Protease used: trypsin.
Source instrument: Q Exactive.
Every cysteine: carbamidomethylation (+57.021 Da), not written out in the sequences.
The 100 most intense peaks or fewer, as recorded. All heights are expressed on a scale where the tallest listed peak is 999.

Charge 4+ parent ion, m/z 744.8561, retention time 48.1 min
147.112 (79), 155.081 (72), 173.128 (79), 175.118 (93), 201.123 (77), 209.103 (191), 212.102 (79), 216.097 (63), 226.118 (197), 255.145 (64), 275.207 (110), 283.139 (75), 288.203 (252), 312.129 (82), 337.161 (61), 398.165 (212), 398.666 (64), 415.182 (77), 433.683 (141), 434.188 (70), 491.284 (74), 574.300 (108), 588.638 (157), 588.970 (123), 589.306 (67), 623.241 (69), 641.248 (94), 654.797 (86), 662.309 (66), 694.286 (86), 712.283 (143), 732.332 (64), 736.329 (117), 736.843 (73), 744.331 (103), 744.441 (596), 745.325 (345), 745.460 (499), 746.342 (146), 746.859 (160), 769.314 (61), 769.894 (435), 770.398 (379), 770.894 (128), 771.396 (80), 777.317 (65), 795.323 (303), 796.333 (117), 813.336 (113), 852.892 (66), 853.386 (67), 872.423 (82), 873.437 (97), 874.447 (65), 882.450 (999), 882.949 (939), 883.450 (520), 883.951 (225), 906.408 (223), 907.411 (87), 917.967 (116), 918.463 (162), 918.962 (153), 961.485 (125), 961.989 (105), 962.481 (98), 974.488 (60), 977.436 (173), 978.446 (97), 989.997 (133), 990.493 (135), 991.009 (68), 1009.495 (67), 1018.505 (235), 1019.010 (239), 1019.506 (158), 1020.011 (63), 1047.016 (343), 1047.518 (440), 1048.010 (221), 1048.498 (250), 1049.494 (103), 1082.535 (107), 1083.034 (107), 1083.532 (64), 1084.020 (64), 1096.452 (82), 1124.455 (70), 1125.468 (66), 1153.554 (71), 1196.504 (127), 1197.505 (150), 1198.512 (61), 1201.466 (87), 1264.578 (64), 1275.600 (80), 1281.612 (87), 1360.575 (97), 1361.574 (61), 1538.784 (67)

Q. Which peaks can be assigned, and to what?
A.
y14++	882.45
y14++ 13C	882.95
y14++ 13C2	883.45
y19++ 13C	1047.52
y12++	769.89
y12++ 13C	770.40
y19++	1047.02
b10-H2O	795.32
y18++ 13C	1019.01
y18++	1018.51
y14++ 13C3	883.95
y19++ 13C2	1048.01
internal PQ	226.12
y15++ 13C	918.46
y18++ 13C2	1019.51
y14+++	588.64
y15++ 13C2	918.96
b9	712.28
y17++ 13C	990.49
y17++	990.00
y12++ 13C2	770.89
y16++	961.49
y14+++ 13C	588.97
b10-H2O 13C	796.33
y15++	917.97
b10	813.34
y2	275.21
y20++	1082.54
y20++ 13C	1083.03
y16++ 13C	961.99
y14-H2O++	873.44
b8	641.25
y24-H2O++	1281.61
y12++ 13C3	771.40
y1	147.11
b3	212.10
b4	283.14
y4	491.28
b2	155.08
b15-H2O	1124.46
b8-H2O	623.24
y12	1538.78
y18-H2O++	1009.50
y14+++ 13C2	589.31
b15-H2O 13C	1125.47
y20++ 13C2	1083.53
a4	255.15
y18++ 13C3	1020.01
internal GSA	216.10

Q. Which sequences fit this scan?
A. GPGAGGDEATAGGGSAPQPPRLEYYESEKK
Confidence: 0.98
Other contenders: n/a

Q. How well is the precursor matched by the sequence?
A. Theoretical m/z 744.8547; mass error +1.9 ppm.

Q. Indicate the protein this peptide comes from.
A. Insulin receptor substrate 2 (IRS2, Q9Y4H2), residues 52 to 81.

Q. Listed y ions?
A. y1, y2, y4, y12, y14, y15, y16, y17, y18, y19 and y20.